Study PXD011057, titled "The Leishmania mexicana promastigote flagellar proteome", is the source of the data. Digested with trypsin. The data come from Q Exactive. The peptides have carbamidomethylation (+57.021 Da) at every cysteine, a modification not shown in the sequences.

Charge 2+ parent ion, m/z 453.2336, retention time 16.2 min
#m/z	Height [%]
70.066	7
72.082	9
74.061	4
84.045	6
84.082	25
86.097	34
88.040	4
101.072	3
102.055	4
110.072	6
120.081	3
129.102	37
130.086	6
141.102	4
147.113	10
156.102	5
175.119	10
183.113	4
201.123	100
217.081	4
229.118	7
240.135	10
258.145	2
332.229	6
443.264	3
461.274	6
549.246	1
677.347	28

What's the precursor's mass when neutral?
By the relation M = (m/z − 1.00728) × 2, M is 904.453 Da.

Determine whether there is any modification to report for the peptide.
No, none.

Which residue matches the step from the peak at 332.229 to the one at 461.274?
The residue mass of glutamate (E) is 129.043, which matches the gap of 129.045.

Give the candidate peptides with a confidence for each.
DISEEKGK
Reliability: 0.99

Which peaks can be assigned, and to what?
| m/z | ion |
|---|---|
| 84.05 | imm(E-H2O) |
| 84.08 | imm(K-NH3) |
| 86.10 | imm(L/I) |
| 88.04 | a1 |
| 102.06 | imm(E) |
| 129.10 | y1-H2O |
| 130.09 | y1-NH3 |
| 147.11 | y1 |
| 201.12 | a2 |
| 217.08 | internal-SE |
| 229.12 | b2 |
| 240.14 | internal-EK-H2O |
| 258.15 | internal-EK |
| 332.23 | y3 |
| 443.26 | y4-H2O |
| 461.27 | y4 |
| 677.35 | y6 |